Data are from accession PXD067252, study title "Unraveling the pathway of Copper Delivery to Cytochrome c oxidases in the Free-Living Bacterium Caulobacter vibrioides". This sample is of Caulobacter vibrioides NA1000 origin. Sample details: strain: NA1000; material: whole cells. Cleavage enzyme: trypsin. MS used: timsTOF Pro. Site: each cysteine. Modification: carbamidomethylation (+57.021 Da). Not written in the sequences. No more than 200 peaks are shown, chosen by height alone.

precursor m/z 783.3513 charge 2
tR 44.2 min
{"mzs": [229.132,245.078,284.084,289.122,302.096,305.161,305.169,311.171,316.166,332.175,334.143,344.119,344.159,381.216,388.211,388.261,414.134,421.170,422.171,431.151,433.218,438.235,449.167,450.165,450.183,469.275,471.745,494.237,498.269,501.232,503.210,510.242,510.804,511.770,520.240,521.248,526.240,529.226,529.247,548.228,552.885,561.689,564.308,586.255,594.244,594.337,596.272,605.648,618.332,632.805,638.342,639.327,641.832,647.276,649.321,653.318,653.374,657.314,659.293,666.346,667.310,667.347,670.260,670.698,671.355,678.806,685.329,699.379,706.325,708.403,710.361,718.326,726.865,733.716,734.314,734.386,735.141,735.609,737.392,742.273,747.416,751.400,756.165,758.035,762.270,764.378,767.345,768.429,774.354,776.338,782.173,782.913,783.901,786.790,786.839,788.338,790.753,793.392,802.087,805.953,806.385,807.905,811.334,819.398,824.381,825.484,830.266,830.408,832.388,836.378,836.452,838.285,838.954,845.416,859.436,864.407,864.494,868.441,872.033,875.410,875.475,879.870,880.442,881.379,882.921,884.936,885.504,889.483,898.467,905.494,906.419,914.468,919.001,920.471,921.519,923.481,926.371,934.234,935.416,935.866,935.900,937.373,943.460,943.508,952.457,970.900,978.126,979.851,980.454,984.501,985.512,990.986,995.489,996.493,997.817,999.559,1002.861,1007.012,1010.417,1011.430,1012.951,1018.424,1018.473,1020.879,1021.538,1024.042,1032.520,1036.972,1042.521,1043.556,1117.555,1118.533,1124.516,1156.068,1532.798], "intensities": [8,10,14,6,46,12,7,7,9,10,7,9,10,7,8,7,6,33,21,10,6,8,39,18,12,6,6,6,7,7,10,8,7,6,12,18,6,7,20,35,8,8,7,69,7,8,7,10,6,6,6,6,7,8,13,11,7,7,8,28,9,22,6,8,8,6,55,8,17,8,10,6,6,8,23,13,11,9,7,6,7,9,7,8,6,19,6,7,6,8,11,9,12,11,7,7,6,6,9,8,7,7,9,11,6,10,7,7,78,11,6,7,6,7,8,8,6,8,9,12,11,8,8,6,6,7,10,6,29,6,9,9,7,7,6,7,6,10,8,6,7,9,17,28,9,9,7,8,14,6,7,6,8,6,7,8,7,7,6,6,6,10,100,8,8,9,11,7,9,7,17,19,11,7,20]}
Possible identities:
1. DEGFVWFVGGGASTH 99%
PTMs: none
Chemical formula: C72H96N18O22
Theoretical neutral mass: 1564.6947 Da
Mass error: -4.2 ppm
Intensity explained: 31%
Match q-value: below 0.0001
Source protein: Uncharacterized protein (CCNA_01142, A0A0H3C7E6)
Observed mass: 1564.688 Da
Order taken from the database: D1-E2, G10-A12, S13-H15
Labelled peaks: 344.159 -> y(3); 529.226 -> y(6); 586.255 -> y(7); 685.329 -> y(8); 832.388 -> y(9); 1018.473 -> y(10); 1117.555 -> y(11); 632.805 -> y(12)(2+); 245.078 -> b(2); 302.096 -> b(3); 449.167 -> b(4); 548.228 -> b(5); 734.314 -> b(6); 881.379 -> b(7); 980.454 -> b(8); 667.310 -> y(8)-18; 284.084 -> b(3)-18; 431.151 -> b(4)-18; 421.170 -> a(4); 520.240 -> a(5); 952.457 -> a(8); 774.354 -> prec-18(2+)